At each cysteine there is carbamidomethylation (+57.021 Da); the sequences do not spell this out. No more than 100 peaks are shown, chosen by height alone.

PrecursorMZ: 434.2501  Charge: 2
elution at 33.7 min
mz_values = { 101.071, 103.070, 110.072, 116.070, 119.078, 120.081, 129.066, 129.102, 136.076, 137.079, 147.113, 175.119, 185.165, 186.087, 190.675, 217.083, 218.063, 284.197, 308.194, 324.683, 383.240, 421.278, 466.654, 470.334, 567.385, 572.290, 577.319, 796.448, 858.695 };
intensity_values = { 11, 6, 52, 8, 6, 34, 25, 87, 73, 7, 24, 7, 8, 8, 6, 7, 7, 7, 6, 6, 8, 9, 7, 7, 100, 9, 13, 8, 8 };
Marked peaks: 147.113 (y1); 470.334 (y4); 567.385 (y5); 284.197 (y5 2+); 796.448 (y8); 129.066 (b2); 186.087 (b3); 129.102 (y1-H2O); 101.071 (a2); 308.194 (internal PPL); 421.278 (internal PPLL)
Proposed sequence: AGGDPPLLK [99%]
Theoretical neutral mass: 866.4862 Da
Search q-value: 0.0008
Protein match: Protein phosphatase 1 regulatory subunit 16A (PPP1R16A, Q96I34)
Protein positions: 501-509

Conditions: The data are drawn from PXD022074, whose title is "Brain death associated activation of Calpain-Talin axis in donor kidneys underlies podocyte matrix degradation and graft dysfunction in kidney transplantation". Origin (species): Homo sapiens. Conditions of this sample: run type: fraction series; material: kidney cortex biopsy, pooled; fraction: gel slice 11. The sample was digested using trypsin. The data come from Q Exactive HF.